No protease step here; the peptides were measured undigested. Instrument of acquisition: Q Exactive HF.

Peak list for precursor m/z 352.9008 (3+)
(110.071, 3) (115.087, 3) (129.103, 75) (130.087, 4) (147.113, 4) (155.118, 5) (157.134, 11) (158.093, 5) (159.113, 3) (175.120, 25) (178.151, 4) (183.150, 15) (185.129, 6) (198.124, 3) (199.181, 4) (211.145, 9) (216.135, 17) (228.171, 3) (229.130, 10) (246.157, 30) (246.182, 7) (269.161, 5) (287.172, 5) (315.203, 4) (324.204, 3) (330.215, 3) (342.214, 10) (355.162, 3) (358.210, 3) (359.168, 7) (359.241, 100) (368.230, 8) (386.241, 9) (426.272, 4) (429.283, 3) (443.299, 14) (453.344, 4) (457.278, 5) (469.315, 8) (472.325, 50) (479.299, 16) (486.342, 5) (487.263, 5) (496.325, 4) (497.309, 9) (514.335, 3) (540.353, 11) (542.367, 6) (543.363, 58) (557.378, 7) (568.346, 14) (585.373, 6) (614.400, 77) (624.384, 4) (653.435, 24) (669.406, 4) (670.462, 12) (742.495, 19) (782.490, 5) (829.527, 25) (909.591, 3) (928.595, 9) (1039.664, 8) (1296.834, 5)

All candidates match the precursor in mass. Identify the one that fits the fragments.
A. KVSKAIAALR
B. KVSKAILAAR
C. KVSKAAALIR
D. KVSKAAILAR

D; KVSKAAILAR.

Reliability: firm
Explained peaks:
y3	359.241
y6	614.400
y5	543.363
y4	472.325
y2	246.157
y1	175.120
y8	829.527
y7	742.495
internal-SK	216.135
b6-NH3	568.346
b4	443.299
internal-AI-CO	157.134
y2-NH3	229.130
y3-NH3	342.214
y9	928.595
b5-NH3	497.309
internal-VSKA	386.241
b2-NH3	211.145
a6	557.378
b6	585.373
internal-AI	185.129
internal-SKA-H2O	269.161
y1-NH3	158.093
a5	486.342
internal-SKA	287.172
b3	315.203
b4-NH3	426.272
b5-H2O	496.325
internal-SKAA	358.210
internal-SK-H2O	198.124
b2	228.171
b5	514.335